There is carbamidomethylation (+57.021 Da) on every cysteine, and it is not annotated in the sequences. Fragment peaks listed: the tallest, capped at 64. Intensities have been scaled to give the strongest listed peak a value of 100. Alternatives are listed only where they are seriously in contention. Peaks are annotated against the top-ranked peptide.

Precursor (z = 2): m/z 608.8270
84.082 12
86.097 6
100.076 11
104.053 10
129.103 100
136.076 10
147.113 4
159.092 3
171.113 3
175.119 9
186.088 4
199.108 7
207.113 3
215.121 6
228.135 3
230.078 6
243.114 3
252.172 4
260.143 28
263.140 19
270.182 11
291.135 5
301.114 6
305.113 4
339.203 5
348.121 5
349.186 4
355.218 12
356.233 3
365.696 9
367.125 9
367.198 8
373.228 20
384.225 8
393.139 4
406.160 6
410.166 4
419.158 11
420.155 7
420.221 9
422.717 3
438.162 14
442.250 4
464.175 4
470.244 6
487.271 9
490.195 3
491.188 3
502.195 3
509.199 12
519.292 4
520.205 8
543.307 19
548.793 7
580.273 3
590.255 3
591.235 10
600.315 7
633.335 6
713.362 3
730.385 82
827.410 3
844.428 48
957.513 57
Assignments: 84.082 immonium K-NH3; 86.097 immonium L/I; 104.053 immonium M; 171.113 int. VA; 175.119 y1; 228.135 int. LN; 243.114 b2-NH3; 260.143 b2; 349.186 y3; 355.218 b3-H2O; 365.696 y7++; 373.228 b3; 420.221 y4; 422.717 y8++; 470.244 b4-NH3; 487.271 b4; 519.292 y5; 543.307 y10++; 600.315 precursor-NH3++; 633.335 y6; 713.362 y7-NH3; 730.385 y7; 827.410 y8-NH3; 844.428 y8; 957.513 y9
Assignment: MKLNPNVASSR
Confidence: 99%
Modifications: none; Taxon: Ectocarpus siliculosus; Observed mass: 1215.639 Da; Specificity: one end was not made by the enzyme; Order not shown by the fragments: none

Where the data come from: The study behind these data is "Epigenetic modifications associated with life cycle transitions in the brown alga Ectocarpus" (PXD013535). Sampled organism(s): Ectocarpus siliculosus. Experimental condition: strain: Ec32; material: histones from isolated nuclei; extract: acid-extracted histones, SDS-PAGE gel band, protease digest. Cleavage enzyme: trypsin. Instrument: Q Exactive HF-X (fragmentation by HCD).